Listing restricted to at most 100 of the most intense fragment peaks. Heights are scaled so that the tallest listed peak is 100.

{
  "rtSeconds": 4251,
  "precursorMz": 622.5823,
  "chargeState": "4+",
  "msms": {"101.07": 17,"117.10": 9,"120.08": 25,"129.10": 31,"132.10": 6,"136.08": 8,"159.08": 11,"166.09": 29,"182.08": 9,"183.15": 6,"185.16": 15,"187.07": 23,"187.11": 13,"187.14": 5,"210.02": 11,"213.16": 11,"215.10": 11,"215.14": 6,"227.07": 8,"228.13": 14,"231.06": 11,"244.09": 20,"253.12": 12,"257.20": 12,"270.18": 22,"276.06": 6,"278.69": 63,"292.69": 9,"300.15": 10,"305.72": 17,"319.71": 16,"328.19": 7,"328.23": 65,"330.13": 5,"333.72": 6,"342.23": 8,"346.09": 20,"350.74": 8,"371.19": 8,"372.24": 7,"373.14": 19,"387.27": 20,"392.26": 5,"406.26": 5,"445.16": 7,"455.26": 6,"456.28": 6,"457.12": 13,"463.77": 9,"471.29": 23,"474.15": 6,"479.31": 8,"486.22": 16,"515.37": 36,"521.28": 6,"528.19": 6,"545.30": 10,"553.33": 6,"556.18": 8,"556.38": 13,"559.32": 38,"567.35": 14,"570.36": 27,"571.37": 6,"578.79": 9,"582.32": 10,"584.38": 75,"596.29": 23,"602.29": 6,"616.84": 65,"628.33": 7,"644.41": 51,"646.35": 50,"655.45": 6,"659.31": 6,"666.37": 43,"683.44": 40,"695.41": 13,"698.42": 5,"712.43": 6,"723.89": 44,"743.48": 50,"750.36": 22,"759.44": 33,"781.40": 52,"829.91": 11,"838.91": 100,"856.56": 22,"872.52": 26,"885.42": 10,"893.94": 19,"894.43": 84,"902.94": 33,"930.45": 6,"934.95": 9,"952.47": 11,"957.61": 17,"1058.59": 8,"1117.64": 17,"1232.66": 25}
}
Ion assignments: 101.07: immonium Q; 129.10: b2++; 132.10: y1; 187.11: int DV-CO; 187.14: int TL-CO; 213.16: y2-H2O; 215.10: int DV; 215.14: int TL; 228.13: int VQ; 231.06: int DD; 244.09: int QD; 257.20: b2; 276.06: int DC[Carbamidomethyl]; 292.69: b5++; 328.19: int DVI; 330.13: int DDV; 342.23: b6++; 346.09: int DDD; 372.24: y6++; 387.27: y3; 406.26: b7++; 445.16: int DDDV; 455.26: b8-NH3++; 456.28: int KDVI; 463.77: b8++; 471.29: b4; 474.15: int QDDD; 479.31: y8++; 515.37: y4; 521.28: b9++; 556.38: a5; 559.32: y9++; 567.35: b5-NH3; 578.79: b10++; 584.38: b5; 602.29: y15+++; 616.84: y10++; 628.33: b11++; 644.41: y5; 655.45: a6; 666.37: y11++; 683.44: b6; 723.89: y12++; 743.48: y6; 781.40: y13++; 829.91: y14-H2O++; 838.91: y14++; 856.56: y7; 893.94: y15-H2O++; 894.43: y15-NH3++; 902.94: y15++; 952.47: y16++; 957.61: y8; 1117.64: y9; 1232.66: y10
Interpretation: KKDVIVQDDDVDC[Carbamidomethyl]TLVEKRVL
Probability correct: 0.99
PTMs: carbamidomethylation on C13 | Precursor mass error: -2.0 ppm | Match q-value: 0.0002 | From protein: Protein kinase C gamma type (PRKCG, P05129) | Protein positions: 383-403 | Taxon: Homo sapiens | Neutral mass: 2486.300 Da

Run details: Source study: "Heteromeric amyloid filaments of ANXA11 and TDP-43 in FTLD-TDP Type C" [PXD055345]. Biological source: Homo sapiens. Sample conditions: material: prefrontal cortex, sarkosyl-insoluble filament extract; clinical group: FTLD-TDP type C; extract: sarkosyl-insoluble, chymotrypsin digest; fraction: 1. The protein sample was treated with chymotrypsin for digestion. Spectra were recorded on Q Exactive Plus using HCD fragmentation.